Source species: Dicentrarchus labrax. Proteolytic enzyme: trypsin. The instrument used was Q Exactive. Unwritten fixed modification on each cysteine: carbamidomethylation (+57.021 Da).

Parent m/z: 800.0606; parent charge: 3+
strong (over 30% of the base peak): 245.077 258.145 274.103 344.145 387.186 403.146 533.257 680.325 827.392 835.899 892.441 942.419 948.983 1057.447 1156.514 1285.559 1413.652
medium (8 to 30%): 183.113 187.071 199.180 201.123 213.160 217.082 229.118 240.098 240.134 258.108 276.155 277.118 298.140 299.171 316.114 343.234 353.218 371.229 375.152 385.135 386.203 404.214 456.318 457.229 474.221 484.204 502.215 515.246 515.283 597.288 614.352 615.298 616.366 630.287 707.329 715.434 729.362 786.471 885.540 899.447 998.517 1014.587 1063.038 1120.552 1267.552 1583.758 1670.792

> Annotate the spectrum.
y2 (276.155), y3 (404.214), y4 (533.257), y5 (680.325), y6 (827.392), y7 (942.419), y8 (1057.447), y9 (1156.514), y10 (1285.559), y11 (1413.652), y11 2+ (707.329), y13 (1583.758), y14 (1670.792), y14 2+ (835.899), y15 2+ (892.441), y16 2+ (948.983), y17 2+ (998.517), y18 2+ (1063.038), y19 2+ (1120.552), b3 (274.103), b4 (403.146), b5 (502.215), b6 (615.298), y2-H2O (258.145), y3-H2O (386.203), y3-NH3 (387.186), y4-H2O (515.246), y10-H2O (1267.552), b4-H2O (385.135), b5-H2O (484.204), b6-H2O (597.288), a4 (375.152), a5 (474.221), int IS-H2O (183.113), int AD (187.071), int IS (201.123), int VL (213.160), int DE-CO (217.082), int EV (229.118), int EQ-H2O (240.098), int DE (245.077), int EQ (258.108), int FE (277.118), int ADE (316.114), int DEV (344.145), int IKE-H2O (353.218), int IKE (371.229), int DEVL (457.229)

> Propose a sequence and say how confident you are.
SADEVLISGIKEVDDFFEQEK
Probability: 99%
Apparently also in the isolation window: NAIEDGSVVPGAGAFEVAVADALVK (3+, m/z 800.43): b3 (299.171), y6 (616.366), y7 (715.434), y8 (786.471), y9 (885.540), y10 (1014.587)